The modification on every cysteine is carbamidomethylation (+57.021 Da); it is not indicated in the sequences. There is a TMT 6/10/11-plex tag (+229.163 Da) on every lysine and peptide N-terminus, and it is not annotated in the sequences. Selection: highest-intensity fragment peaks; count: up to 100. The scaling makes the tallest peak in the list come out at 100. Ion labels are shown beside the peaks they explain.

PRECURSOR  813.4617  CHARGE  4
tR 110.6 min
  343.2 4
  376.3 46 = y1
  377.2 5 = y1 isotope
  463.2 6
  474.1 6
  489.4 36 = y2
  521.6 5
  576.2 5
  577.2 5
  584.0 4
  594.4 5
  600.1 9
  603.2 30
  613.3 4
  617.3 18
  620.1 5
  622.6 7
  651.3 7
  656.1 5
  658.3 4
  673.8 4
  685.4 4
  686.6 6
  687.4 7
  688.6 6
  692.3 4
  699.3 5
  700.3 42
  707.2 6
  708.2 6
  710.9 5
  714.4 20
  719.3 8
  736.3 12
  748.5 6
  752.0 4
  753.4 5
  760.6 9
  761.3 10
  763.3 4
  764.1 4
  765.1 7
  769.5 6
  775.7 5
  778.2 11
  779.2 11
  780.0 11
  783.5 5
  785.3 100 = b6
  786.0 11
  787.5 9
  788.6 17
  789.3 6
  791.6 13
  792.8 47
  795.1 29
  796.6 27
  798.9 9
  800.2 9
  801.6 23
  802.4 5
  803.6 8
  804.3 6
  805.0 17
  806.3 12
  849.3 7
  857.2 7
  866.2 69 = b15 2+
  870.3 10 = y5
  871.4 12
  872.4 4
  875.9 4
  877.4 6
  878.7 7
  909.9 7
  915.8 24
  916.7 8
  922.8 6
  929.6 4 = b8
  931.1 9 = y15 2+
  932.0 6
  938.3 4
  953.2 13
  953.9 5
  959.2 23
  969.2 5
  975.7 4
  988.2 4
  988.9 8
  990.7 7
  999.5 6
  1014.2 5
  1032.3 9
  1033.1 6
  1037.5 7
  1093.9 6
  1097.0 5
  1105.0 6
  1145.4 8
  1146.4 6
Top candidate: NVVAATSGLNSFNLIPAVGLNVYSMLK - 0.99
Modifications: only the fixed ones | Formula: C142[13C]8H246N34[15N]2O41S | Theoretical neutral mass: 3249.8201 Da | Error: -0.7 ppm | Share of listed intensity explained: 25% | Bond coverage: 7 of 26 | Observed mass: 3249.818 Da

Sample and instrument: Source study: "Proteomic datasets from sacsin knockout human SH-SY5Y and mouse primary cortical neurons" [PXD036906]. The sample was taken from Mus musculus. Digestion was done with trypsin. MS/MS fragmentation: CID. Expect fragment mass errors of up to 0.5 m/z.